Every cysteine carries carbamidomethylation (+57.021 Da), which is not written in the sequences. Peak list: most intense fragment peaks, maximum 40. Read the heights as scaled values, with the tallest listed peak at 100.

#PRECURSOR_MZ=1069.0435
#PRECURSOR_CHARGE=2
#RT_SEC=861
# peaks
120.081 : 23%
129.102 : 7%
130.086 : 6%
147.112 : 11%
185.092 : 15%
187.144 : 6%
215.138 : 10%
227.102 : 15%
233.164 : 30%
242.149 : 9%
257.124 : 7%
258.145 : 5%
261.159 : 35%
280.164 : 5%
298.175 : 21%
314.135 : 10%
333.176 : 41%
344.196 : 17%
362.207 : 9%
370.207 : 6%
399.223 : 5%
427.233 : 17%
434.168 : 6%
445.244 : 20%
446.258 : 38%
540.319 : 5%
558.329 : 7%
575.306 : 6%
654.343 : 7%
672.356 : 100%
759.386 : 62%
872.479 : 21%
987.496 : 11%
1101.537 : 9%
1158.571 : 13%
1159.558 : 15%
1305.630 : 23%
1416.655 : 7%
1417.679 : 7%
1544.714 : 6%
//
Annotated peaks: 147.112 is y1; 333.176 is y3; 446.258 is y4; 575.306 is y5; 672.356 is y6; 759.386 is y7; 872.479 is y8; 987.496 is y9; 1101.537 is y10; 1158.571 is y11; 1305.630 is y12; 261.159 is b2; 362.207 is b3; 129.102 is y1-H2O; 130.086 is y1-NH3; 258.145 is y2-H2O; 654.343 is y6-H2O; 1416.655 is y13-NH3; 1544.714 is y14-NH3; 344.196 is b3-H2O; 445.244 is b4-H2O; 558.329 is b5-H2O; 233.164 is a2; 185.092 is SP internal; 187.144 is LT-CO internal; 215.138 is LT internal; 227.102 is PE internal; 242.149 is LQ internal; 257.124 is QQ internal; 280.164 is ISP-H2O internal; 298.175 is ISP internal; 314.135 is SPE internal; 370.207 is LQQ internal; 434.168 is FGND internal; 120.081 is Imm-F
Best hit: FLTTLQQFGNDISPEIGEK
Certainty: confident
Formula: C96H149N23O32; Calculated mass: 2136.0739 Da; Cleavages seen: 13 of 18; Observed mass: 2136.072 Da

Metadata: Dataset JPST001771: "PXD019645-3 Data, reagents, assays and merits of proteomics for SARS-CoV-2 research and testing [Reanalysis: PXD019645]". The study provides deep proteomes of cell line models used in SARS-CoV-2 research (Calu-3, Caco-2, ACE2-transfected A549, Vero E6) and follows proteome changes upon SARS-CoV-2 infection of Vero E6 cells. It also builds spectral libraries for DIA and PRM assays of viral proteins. Sample details: material: cells. Digestion was done with trypsin. Data acquired on Orbitrap Fusion Lumos.